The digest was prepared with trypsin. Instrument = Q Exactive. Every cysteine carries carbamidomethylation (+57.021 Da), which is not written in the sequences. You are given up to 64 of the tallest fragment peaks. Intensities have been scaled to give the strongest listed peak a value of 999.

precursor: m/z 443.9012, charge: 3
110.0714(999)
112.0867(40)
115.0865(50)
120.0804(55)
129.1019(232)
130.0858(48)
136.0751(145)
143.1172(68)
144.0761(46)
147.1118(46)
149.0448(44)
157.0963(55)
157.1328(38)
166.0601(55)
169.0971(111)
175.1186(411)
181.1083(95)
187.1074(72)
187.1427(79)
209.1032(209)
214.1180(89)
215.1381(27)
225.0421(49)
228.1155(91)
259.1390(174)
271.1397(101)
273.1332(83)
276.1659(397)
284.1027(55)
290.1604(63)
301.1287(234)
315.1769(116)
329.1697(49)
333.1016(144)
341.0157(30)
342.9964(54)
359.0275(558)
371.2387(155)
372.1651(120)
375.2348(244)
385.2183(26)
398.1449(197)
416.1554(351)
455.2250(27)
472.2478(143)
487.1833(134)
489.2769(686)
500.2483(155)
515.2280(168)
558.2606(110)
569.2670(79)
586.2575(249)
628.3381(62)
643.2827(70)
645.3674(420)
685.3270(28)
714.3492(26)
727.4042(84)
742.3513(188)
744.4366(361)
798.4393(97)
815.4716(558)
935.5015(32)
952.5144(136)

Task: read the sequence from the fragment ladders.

Charge 3+ and m/z 443.9012 put the neutral mass of the precursor at 1328.682 Da.

y series, C-terminal end first, starting from the mass of water plus a proton (19.018):
y1 175.1186: +156.1008 = R
y2 276.1659: +101.0473 = T
y3 375.2348: +99.0689 = V
y4 489.2769: +114.0421 = N
y? 645.3674: +156.0905 = a gap that fits R, or G + V (order open)
y? 744.4366: +99.0692 = V
y? 815.4716: +71.0350 = A
Final y -> MH+: 514.22 = an unresolved gap

b ions: N-terminus first, starting mass one proton (1.007):
b? 515.2280: +514.2207 = an unresolved gap
b? 586.2575: +71.0295 = A
b? 685.3270: +99.0695 = V
b? 742.3513: +57.0243 = G

The complement of y 489.2769 lies 99.07 from b 742.3513: V

That gives [gap 514.2207]AVGVNVTR; these steps do not settle the rest.

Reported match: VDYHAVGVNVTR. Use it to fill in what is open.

- VDYH: calculated 514.218, observed 514.2207
Its calculated mass is 1328.684 Da, and the precursor gives 1328.682.

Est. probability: 99%
Annotated peaks:
ion	m/z
Imm-H	110.0714
y4	489.2769
y8	815.4716
y6	645.3674
y1	175.1186
y2	276.1659
y7	744.4366
int DYH	416.1554
b5	586.2575
y3	375.2348
int YH	301.1287
int VG-CO	129.1019
int HA	209.1032
b7	742.3513
y2-NH3	259.1390
b4	515.2280
Imm-Y	136.0751
y4-NH3	472.2478
int YHA	372.1651
int GVN	271.1397
y8-NH3	798.4393
int HA-CO	181.1083
int VN	214.1180
y7-NH3	727.4042
int YH-CO	273.1332
a2	187.1074
y6-NH3	628.3381
int VG	157.0963
Imm-R-NH3	112.0867
y9-NH3	935.5015
b6	685.3270